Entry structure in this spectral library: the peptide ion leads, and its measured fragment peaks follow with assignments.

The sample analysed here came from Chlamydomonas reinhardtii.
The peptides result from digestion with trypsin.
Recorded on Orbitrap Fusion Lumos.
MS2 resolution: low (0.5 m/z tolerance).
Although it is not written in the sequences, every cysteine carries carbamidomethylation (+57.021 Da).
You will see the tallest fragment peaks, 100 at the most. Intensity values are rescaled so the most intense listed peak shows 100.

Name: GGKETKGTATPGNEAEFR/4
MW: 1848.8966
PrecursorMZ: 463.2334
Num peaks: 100
155.09 18
158.07 17
159.03 6
172.17 11
173.09 13
175.16 33 y1
185.14 6
186.14 7
190.14 9
201.11 5
212.12 5
217.12 7
226.08 6
231.15 8
243.20 8 b3
244.12 6
249.13 5
269.16 31
270.15 9
305.21 18 y2-NH3
306.22 6
322.21 100 y2
323.21 23
353.16 14
354.18 11
358.24 6
371.21 8
372.26 17 b4
373.22 5 b4 isotope
380.20 6
380.71 5
381.19 21
382.20 6
392.80 5
398.22 12
399.23 8
400.29 8
401.75 6
406.25 9
406.81 6
407.26 6
412.72 7
415.67 5
416.21 12
421.71 5
424.23 7
433.31 31 y3-H2O
434.23 16
434.75 5
435.22 8
435.72 5
441.24 8
443.25 8
443.72 8
444.27 7
445.24 5
448.26 11
450.93 5
451.31 100 y3
452.27 42 y3 isotope
452.77 6
453.19 8
455.35 9 b5-H2O
457.25 31 b10-H2O²⁺
457.75 19
458.28 7
459.24 7
460.35 5
466.29 13 b10²⁺
466.92 15
473.25 12 b5
490.25 5
512.32 5
522.34 81 y4
523.37 29 y4 isotope
524.27 8
534.26 6
542.34 5
543.27 15 b12²⁺
543.78 6
544.31 5
600.31 7 b13²⁺
600.86 6
601.37 11 b6
633.38 20 y5-H2O
634.34 9
643.35 8
651.36 21 y5
652.37 11 y5 isotope
653.47 8
759.48 5 b8
765.40 6 y6
805.43 8 y7-NH3
822.45 6 y7
830.50 10 b9
913.55 13 b10-H2O
914.51 7
931.54 27 b10
932.57 14 b10 isotope
933.54 7
Estimated confidence: very strong